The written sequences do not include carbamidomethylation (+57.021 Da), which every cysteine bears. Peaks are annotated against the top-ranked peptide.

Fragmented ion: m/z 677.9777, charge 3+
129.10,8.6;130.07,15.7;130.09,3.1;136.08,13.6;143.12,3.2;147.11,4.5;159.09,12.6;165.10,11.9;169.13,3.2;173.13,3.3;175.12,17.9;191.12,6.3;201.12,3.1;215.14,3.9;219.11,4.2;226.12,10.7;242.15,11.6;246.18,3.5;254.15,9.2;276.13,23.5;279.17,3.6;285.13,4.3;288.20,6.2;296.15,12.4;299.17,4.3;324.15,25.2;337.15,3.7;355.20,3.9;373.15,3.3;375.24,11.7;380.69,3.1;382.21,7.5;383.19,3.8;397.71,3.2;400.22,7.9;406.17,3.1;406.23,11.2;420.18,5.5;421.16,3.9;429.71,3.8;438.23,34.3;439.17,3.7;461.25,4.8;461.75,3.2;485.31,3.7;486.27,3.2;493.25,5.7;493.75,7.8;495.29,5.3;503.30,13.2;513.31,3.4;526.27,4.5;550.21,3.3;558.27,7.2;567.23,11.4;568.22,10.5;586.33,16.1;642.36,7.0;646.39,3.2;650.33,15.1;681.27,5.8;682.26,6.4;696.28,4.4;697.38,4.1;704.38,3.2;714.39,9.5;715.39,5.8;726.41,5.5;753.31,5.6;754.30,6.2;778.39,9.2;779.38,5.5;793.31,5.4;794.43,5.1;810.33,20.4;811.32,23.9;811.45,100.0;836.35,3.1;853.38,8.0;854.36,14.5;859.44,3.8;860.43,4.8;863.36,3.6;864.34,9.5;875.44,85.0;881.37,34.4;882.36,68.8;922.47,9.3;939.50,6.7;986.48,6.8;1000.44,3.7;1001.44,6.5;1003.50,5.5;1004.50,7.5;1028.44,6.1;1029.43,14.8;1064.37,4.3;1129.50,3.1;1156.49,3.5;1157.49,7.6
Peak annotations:
175.12,y1 +R
288.20,y2 +L
375.24,y3 +S
503.30,y4 +Q
650.33,y5 +M[Oxidation]
778.39,y6 +Q
875.44,y7 +P
438.23,y7^2+
1003.50,y8 +Q
324.15,b2 +HW
439.17,b3 +N[Deamidated]
568.22,b4 +E
754.30,b5 +W
811.32,b6 +G
406.17,b6^2+
882.36,b7 +A
1029.43,b8 +F
1157.49,b9 +Q
486.27,y4-NH3
586.33,y5-CH4SO
714.39,y6-CH4SO
380.69,y6-H2O^2+
811.45,y7-CH4SO
406.23,y7-CH4SO^2+
429.71,y7-NH3^2+
939.50,y8-CH4SO
986.48,y8-NH3
493.25,y8-H2O^2+
493.75,y8-NH3^2+
421.16,b3-H2O
550.21,b4-H2O
793.31,b6-H2O
864.34,b7-H2O
296.15,a2
854.36,a7
1001.44,a8
173.13,SL-CO internal
191.12,AF-CO internal
201.12,SL internal
219.11,AF internal
226.12,QP internal
276.13,FQ internal
373.15,EWG internal
159.09,imm. W
Putative IDs:
1) HWN[Deamidated]EWGAFQPQM[Oxidation]QSLR, 0.90
PTMs: deamidation on N3 and oxidation on M12 | Precursor mass error: +2.7 ppm | From protein: Beta-crystallin B1 (CRYBB1, P53674)

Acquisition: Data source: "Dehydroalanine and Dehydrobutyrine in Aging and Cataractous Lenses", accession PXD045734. The sample originates from Homo sapiens. The sample: material: lens fiber cells; extract: urea-insoluble fraction; lens region: outer nucleus. Proteins were proteolysed with trypsin. The peptide ions were fragmented by HCD; the mass spectrometer was Q Exactive.